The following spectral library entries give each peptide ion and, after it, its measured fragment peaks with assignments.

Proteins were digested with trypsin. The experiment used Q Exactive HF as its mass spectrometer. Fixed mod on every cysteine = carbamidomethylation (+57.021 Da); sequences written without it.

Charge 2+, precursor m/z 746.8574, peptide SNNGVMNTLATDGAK
104.053 3 immonium M
110.072 3
129.102 33 y1-H2O
130.086 3 y1-NH3
147.113 10 y1
157.061 6
172.072 10 NG internal
185.056 6 b2-NH3
200.139 5 y2-H2O
202.082 34 b2
216.134 8
254.115 3
271.140 12 NGV internal
275.171 15 y3
299.098 8 b3-NH3
314.109 8
316.126 5 b3
323.136 5
339.093 5
347.176 6
355.134 5 b4-H2O
356.118 15 b4-NH3
373.146 26 b4
390.197 12 y4
392.157 3
409.182 6
410.166 19
427.193 14
437.175 5
438.162 14
444.218 13 a5
454.203 5 b5-H2O
455.186 12 b5-NH3
458.204 3
472.214 6 b5
476.219 20
491.246 19 y5
531.260 3
549.271 34
562.283 35 y6
589.300 7 y12^2
620.309 17
638.352 10
675.369 19 y7
681.871 4
690.349 3
733.389 11
738.369 6
776.413 19 y8
804.427 15
820.432 6
872.444 6 y9-H2O
873.433 7 y9-NH3
890.456 43 y9
905.476 38
1003.486 7 y10-H2O
1004.474 8 y10-NH3
1018.561 18
1021.497 100 y10
1120.561 13 y11
1147.604 16
1177.586 20 y12
1274.605 3 y13-NH3
1291.633 8 y13
Confidence: 99%